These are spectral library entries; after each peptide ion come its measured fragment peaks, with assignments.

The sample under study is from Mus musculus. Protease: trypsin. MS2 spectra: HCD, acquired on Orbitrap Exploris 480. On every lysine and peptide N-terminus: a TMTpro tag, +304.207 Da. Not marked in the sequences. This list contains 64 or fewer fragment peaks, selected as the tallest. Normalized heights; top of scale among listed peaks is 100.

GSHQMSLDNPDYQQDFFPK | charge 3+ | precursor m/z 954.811
(101.072 4) [imm. Q]  (110.072 4) [imm. H]  (120.081 6) [imm. F]  (136.076 7) [imm. Y]  (212.104 3) [internal-NP]
(213.088 10) [internal-PD]  (230.171 8)  (233.181 3)  (240.099 3)  (244.093 3) [internal-QD]
(274.691 3) [y2++]  (292.130 4) [internal-YQ]  (302.181 6)  (305.215 9) [whole tag]  (343.700 3)
(355.126 6)  (357.698 26) [b4++]  (362.237 3) [b1]  (376.151 4) [internal-PDY]  (388.289 6)
(391.162 3) [internal-QDF]  (404.284 3)  (423.218 8) [b5++]  (449.269 5) [b2]  (451.321 25) [y1]
(457.729 16) [b6-H2O++]  (466.734 12) [b6++]  (497.285 5)  (504.211 5) [internal-PDYQ]  (514.271 5) [b7-H2O++]
(547.372 8)  (548.375 100) [y2]  (558.334 6) [a3]  (580.791 17) [b8++]  (586.329 21) [b3]
(603.356 3)  (615.301 4)  (623.815 3)  (628.807 3) [b9-H2O++]  (629.299 5) [b9-NH3++]
(637.812 15) [b9++]  (686.340 4) [b10++]  (686.393 4) [a4]  (695.444 17) [y3]  (714.389 20) [b4]
(734.847 3) [b11-H2O++]  (735.340 9) [b11-NH3++]  (743.853 11) [b11++]  (747.297 5) [internal-PDYQQD]  (817.435 3) [a5]
(842.514 8) [y4]  (845.430 10) [b5]  (914.452 5) [b6-H2O]  (922.510 6)  (932.461 6) [b6]
(957.541 6) [y5]  (1017.551 3) [a7]  (1027.535 3) [b7-H2O]  (1045.547 4) [b7]  (1085.599 3) [y6]
(1160.574 11) [b8]  (1274.616 14) [b9]  (1456.767 3)  (1486.698 2) [b11]
Est. probability: 0.99

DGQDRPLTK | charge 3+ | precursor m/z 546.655
(110.072 46)  (112.087 13) [imm. R-NH3]  (156.077 68)  (175.120 30)  (183.150 10)
(227.115 13)  (230.171 36)  (232.177 13)  (233.181 15)  (255.110 9)
(305.215 26) [whole tag]  (326.135 15)  (388.289 9)  (406.263 10)  (420.242 39) [b1]
(424.732 10)  (438.730 24) [b5++]  (451.321 33) [y1]  (457.216 13) [internal-GQDR]  (459.808 26) [y5++]
(552.370 36) [y2]  (603.329 20)  (605.326 19) [b3]  (609.862 53) [y8++]  (626.348 14)
(665.456 15) [y3]  (697.387 20)  (703.894 11)  (715.317 10)  (716.314 10)
(720.353 35) [b4]  (730.402 18)  (738.414 27)  (738.914 50)  (739.412 100)
(757.472 9)  (758.473 18)  (762.509 44) [y4]  (837.466 10)  (859.428 22) [b5-NH3]
(865.478 10)  (913.488 9)  (931.496 22)  (932.496 22)  (935.508 10)
(936.505 18)  (1045.511 11)  (1056.583 10)  (1057.581 23)  (1058.579 35)
(1063.597 21)  (1245.636 12)  (1298.656 16)  (1299.655 20)  (1310.690 9)
(1313.685 27)  (1315.680 52)  (1317.677 87)  (1321.700 37)  (1323.701 30)
(1325.709 19)  (1327.717 34)  (1329.716 22)  (1346.675 13)
Est. probability: 0.99

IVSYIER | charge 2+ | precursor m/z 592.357
(101.072 5)  (102.056 6) [imm. E]  (110.072 64)  (112.088 12) [imm. R-NH3]  (115.087 5)
(116.071 14)  (120.081 32)  (136.076 36) [imm. Y]  (142.087 6)  (158.093 17) [y1-NH3]
(159.092 7)  (175.120 100) [y1]  (187.108 8)  (226.119 5)  (230.171 18)
(232.178 6)  (233.181 7)  (243.135 7)  (251.103 7)  (252.110 7)
(269.125 12)  (287.136 13) [y2-NH3]  (287.628 5)  (304.162 5) [y2]  (305.215 27) [whole tag]
(332.161 11) [internal-VSY-H2O]  (350.172 8) [internal-VSY]  (371.159 6)  (388.289 11)  (390.305 15) [a1]
(400.220 6) [y3-NH3]  (417.247 5) [y3]  (418.299 27) [b1]  (420.242 13)  (451.321 21)
(463.257 5) [internal-VSYI]  (517.369 16) [b2]  (519.311 7)  (560.311 5)  (564.406 5)
(580.311 6) [y4]  (586.391 12) [b3-H2O]  (590.293 5)  (604.401 28) [b3]  (618.381 5)
(619.384 8)  (667.344 10) [y5]  (739.472 10) [a4]  (749.387 6) [y6-NH3]  (749.456 5) [b4-H2O]
(764.387 13)  (766.413 16) [y6]  (767.466 21) [b4]  (880.549 6) [b5]  (954.541 8)
(1005.543 9)  (1009.550 8)  (1011.562 16)  (1021.568 9)  (1022.569 53)
(1026.580 52)  (1027.582 61)  (1028.586 78)  (1056.582 6)
Est. probability: 0.99